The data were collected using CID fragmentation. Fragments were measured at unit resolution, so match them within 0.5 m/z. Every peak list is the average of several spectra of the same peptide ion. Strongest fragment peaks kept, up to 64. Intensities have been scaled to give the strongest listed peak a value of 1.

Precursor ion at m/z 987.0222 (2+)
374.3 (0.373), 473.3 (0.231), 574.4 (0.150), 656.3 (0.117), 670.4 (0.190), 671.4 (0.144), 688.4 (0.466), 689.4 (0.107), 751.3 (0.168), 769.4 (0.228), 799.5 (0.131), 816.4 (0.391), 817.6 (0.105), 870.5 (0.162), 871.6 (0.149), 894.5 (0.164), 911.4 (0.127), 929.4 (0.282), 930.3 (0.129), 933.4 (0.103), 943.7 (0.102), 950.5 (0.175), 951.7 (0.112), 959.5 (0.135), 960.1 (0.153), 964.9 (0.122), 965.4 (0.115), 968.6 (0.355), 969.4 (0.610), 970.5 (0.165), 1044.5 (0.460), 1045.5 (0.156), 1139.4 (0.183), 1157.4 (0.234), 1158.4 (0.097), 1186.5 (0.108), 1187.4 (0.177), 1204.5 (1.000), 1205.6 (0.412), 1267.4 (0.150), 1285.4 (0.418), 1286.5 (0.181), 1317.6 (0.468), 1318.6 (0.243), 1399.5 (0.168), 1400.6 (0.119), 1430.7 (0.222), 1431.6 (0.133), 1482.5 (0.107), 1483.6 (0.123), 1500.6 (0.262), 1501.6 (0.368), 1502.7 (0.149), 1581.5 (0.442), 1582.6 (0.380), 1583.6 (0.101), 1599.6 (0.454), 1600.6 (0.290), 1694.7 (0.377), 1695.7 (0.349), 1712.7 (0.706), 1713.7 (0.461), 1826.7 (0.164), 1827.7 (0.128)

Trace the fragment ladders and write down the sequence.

Precursor record: m/z 987.0222 | charge 2+ | neutral mass 1972.030 Da.

y ions read from the C-terminal end; the starting point is water plus a proton (19.018):
y ion 374.3: +355.3 = an unresolved gap
y ion 473.3: +99.0 = V
y ion 574.4: +101.1 = T
y ion 688.4: +114.0 = N
y ion 816.4: +128.0 = K/Q
y ion 1044.5: +228.1 = a gap (could be D + L/I, or E + V, or M + P, or N + N, in either order)
y ion 1204.5: +160.0 = a gap (could be C + G, in either order)
y ion 1317.6: +113.1 = L/I
y ion 1430.7: +113.1 = L/I
y ion 1501.6: +70.9 = A
MH+ exceeds the last y ion by 471.4, corresponding to an unresolved gap

For the b series, read from the N-terminus and start from a proton (1.007):
b ion 656.3: +655.3 = an unresolved gap
b ion 769.4: +113.1 = L/I
b ion 1157.4: +388.0 = an unresolved gap
b ion 1285.4: +128.0 = K/Q
b ion 1399.5: +114.1 = N
b ion 1500.6: +101.1 = T
b ion 1599.6: +99.0 = V
b ion 1712.7: +113.1 = L/I
b ion 1826.7: +114.0 = N
Interval from the last b ion to the full peptide (MH+ less H2O): 128.3 = K/Q

From these steps alone: [471.4]ALL[160.0][228.1](K/Q)NTVLN(K/Q). Leu and Ile weigh the same, so both are written L.

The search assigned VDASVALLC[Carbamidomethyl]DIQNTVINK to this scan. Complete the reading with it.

471.4 = VDASV (calculated 471.233)
160.0 = C[Carbamidomethyl] (calculated 160.031)
228.1 = DI (calculated 228.111)
Total: 1972.030 Da calculated, 1972.030 Da from the precursor.

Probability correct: 99%
Assigned peaks: {"374.3": "y3", "473.3": "y4", "574.4": "y5", "688.4": "y6", "816.4": "y7", "1044.5": "y9", "1204.5": "y10", "1317.6": "y11", "1430.7": "y12", "1501.6": "y13", "656.3": "b7", "769.4": "b8", "1157.4": "b11", "1285.4": "b12", "1399.5": "b13", "1500.6": "b14", "1599.6": "b15", "1712.7": "b16", "1826.7": "b17", "670.4": "y6-H2O", "1186.5": "y10-H2O", "1187.4": "y10-NH3", "1139.4": "b11-H2O", "1267.4": "b12-H2O", "1482.5": "b14-H2O", "1694.7": "b16-H2O", "751.3": "b8-H2O or y13²⁺", "911.4": "b9-H2O or y8-H2O", "929.4": "y8 or b9", "1483.6": "b14-NH3 or y13-H2O", "689.4": "y6 iso1", "817.6": "y7 iso1", "1045.5": "y9 iso1", "1158.4": "b11 iso1", "1205.6": "y10 iso1", "1286.5": "b12 iso1", "1318.6": "y11 iso1", "1400.6": "b13 iso1", "1431.6": "y12 iso1", "1502.7": "y13 iso1", "1695.7": "b16-H2O iso1", "1713.7": "b16 iso1", "1827.7": "b17 iso1"}